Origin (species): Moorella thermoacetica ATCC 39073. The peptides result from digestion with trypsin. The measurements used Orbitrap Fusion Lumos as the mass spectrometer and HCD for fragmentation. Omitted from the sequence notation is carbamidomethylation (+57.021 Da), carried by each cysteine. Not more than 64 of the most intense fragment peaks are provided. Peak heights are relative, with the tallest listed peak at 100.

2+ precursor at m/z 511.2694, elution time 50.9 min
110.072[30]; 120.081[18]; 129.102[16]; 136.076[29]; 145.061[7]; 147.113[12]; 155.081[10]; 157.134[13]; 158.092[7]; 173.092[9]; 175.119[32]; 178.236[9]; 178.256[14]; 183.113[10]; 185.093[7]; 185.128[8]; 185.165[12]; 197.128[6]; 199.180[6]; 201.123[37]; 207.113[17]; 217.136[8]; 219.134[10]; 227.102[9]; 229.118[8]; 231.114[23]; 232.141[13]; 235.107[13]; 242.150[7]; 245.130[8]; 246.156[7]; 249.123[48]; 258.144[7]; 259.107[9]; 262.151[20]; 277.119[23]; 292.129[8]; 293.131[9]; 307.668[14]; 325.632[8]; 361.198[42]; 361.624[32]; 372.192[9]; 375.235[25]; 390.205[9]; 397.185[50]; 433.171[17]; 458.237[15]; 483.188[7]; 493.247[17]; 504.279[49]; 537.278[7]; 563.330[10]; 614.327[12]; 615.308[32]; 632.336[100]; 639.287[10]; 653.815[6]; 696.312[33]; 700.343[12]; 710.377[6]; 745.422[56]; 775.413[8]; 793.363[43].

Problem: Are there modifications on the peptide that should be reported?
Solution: Modifications to report: none.

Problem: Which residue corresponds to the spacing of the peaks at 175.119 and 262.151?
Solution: The spacing comes out at 87.032. That corresponds to serine (S), residue mass 87.032.

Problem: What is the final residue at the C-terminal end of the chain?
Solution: Arginine, symbol R.

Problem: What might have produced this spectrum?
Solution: EFIQELSR
Reliability: secure, 99%

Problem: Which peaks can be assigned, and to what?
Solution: 120.081 imm F, 158.092 y1-NH3, 175.119 y1, 249.123 a2, 259.107 b2-H2O, 262.151 y2, 277.119 b2, 307.668 y5-H2O++, 372.192 b3-H2O, 375.235 y3, 390.205 b3, 504.279 y4, 614.327 y5-H2O, 615.308 y5-NH3, 632.336 y5, 745.422 y6

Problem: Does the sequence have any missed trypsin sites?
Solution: None were missed.

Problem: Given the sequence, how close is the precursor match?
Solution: The calculated m/z equals 511.2693; accordingly, the error equals +0.2 ppm.

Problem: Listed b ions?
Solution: b2 and b3.